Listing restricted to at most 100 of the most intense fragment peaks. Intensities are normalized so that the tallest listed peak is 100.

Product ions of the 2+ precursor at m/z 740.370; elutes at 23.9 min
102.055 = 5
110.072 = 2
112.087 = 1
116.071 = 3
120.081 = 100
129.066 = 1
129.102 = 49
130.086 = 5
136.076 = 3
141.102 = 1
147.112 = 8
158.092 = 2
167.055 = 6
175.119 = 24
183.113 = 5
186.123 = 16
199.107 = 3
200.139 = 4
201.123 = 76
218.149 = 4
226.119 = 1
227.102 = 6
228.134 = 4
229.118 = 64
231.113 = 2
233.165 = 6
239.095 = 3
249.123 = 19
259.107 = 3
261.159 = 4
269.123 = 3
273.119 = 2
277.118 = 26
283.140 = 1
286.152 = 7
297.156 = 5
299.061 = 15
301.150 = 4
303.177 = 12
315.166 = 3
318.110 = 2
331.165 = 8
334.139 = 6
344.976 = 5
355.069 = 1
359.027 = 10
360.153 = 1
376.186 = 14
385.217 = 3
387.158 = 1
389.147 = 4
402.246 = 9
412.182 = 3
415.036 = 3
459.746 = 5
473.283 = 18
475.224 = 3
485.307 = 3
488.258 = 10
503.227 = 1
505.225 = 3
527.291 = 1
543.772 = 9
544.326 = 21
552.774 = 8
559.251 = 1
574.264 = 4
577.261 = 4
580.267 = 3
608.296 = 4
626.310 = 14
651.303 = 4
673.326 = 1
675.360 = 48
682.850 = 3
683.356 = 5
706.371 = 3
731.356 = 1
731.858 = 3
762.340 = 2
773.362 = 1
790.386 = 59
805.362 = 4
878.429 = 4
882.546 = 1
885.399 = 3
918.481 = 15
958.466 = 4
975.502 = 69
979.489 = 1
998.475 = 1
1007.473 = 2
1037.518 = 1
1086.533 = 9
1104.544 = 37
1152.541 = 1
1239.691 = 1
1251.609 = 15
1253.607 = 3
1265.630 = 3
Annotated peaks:
y1+	175.12
y2+	303.18
y3+	402.25
y4+	473.28
y6+	675.36
y7+	790.39
y8+	918.48
y8++	459.75
y9+	975.50
y9++	488.26
y10+	1104.54
y10++	552.77
y11+	1251.61
y11++	626.31
y12++	682.85
b2+	229.12
b3+	376.19
b4+	505.23
y1-NH3+	158.09
y2-NH3+	286.15
y3-NH3+	385.22
y5-NH3+	527.29
y7-NH3+	773.36
y10-H2O+	1086.53
y10-H2O++	543.77
a2+	201.12
prec-H2O++	731.36
prec-NH3++	731.86
internal GK	186.12
internal VQ-CO	200.14
internal VQ	228.13
internal LF-CO	233.17
internal FE-CO	249.12
internal FE-H2O	259.11
internal LF	261.16
internal FE	277.12
internal EGK-H2O	297.16
internal GKD	301.15
internal EGK	315.17
internal DMA	318.11
internal FEG	334.14
internal DMAA	389.15
E immonium	102.06
R-NH3 immonium	112.09
F immonium	120.08
y12++ iso1	683.36
Top hit: DLFEGKDMAAVQR 99%
Molecular formula: C63H102N18O21S; Intensity explained: 76%; Backbone bonds with an ion: 11 of 12; Protein match: Transgelin (TAGLN, Q01995); Protein's organism: Homo sapiens; Measured neutral mass: 1478.725 Da

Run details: Source species: Homo sapiens. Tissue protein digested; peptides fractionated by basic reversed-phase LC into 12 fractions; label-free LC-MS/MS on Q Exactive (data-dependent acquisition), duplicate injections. The sample: material: lung tissue; clinical group: lung squamous cell carcinoma tumor; method: label-free LC-MS/MS, Q Exactive, basic reversed-phase fractionation; fraction: bRPLC fraction 09. Fragment ions were generated by HCD.